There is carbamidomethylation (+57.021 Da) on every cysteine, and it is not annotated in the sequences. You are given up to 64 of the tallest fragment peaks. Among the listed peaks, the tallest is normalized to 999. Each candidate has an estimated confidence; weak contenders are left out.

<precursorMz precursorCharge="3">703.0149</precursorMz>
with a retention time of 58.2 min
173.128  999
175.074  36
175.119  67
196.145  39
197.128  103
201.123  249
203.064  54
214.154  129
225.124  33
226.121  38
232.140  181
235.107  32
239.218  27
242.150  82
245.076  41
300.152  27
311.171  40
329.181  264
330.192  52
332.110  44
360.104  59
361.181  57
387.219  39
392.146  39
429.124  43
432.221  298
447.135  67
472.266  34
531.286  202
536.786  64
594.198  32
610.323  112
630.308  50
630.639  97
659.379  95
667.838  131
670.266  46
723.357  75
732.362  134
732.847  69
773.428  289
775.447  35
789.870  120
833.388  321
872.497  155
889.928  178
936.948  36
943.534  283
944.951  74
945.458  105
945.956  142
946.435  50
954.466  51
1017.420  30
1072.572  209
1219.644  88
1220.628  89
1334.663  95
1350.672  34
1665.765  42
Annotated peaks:
ion	m/z
a2	173.128
y1	175.119
b2	201.123
int(SD)	203.064
int(IQ-CO)	214.154
y2	232.140
int(IQ)	242.150
int(DE)	245.076
int(EAV)	300.152
b3-H2O	311.171
b3	329.181
y6++	330.192
int(SDE)	332.110
int(DED)	360.104
y3	361.181
y7++	387.219
int(EDF)	392.146
y4	432.221
int(SDED)	447.135
y9++	472.266
y5	531.286
y10++	536.786
y11++	610.323
y6	659.379
y12++	667.838
y13-H2O++	723.357
y13++	732.362
y7	773.428
y14++	789.870
y15++	833.388
y8	872.497
y16++	889.928
y9	943.534
y17-H2O++	944.951
y17-NH3++	945.458
y17-NH3++ M+1	945.956
y10	1072.572
y11	1219.644
y12	1334.663
y15	1665.765
Peptide: SIQLSDEDFEAVNKVAEGR
Chance of being right: 0.99
Molecular formula: C89H143N25O34 | Calculated monoisotopic mass: 2106.0229 Da | Cleavages seen: 17 of 18 | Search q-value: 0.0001 | Source protein: D-xylose reductase [NAD(P)H] (ASPBRDRAFT_40027, A0A1L9USV6) | Species: Aspergillus brasiliensis | Precursor neutral mass: 2106.023 Da | Stretches of unproven order: S1-I2

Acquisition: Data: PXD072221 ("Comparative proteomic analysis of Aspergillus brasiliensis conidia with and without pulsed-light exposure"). Taxonomy: Aspergillus brasiliensis CBS 101740. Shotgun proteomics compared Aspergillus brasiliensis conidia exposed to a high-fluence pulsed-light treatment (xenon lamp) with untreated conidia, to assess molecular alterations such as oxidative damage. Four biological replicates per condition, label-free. The sample: strain: CBS 101740; material: conidia; treatment: untreated control; dose: 0 J/cm2. Digest: trypsin. Instrument | Q Exactive HF.